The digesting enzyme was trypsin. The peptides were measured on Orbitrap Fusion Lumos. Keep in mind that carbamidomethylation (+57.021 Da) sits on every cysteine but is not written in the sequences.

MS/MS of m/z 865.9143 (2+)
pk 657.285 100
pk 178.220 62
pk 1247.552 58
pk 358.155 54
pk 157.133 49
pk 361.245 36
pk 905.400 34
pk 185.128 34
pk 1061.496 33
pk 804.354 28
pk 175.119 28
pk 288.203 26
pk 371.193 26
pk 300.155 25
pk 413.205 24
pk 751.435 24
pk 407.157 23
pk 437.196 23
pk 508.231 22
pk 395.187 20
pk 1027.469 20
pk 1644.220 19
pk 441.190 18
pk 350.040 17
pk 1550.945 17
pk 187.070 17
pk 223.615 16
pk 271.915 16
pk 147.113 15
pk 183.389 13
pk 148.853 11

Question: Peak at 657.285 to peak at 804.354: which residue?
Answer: It works out to 147.069, which fits phenylalanine (F) (residue mass 147.068).

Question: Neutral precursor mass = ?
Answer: The neutral mass is 1729.814 Da, from (m/z − 1.00728) × 2.

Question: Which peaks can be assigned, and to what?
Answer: y3 at 358.155, y6 at 657.285, y7 at 804.354, y8 at 905.400, y10 at 1061.496, y12 at 1247.552, b2 at 185.128, b4 at 371.193, a2 at 157.133, EG internal at 187.070, LEG internal at 300.155, PAMH internal at 437.196, PAMHA internal at 508.231

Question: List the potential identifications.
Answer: ALEGLGEGVTFPAMHAM [0.99]

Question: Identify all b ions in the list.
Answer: b2 and b4.

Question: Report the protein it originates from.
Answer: Sialin (SLC17A5, Q9NRA2), residues 169 to 185.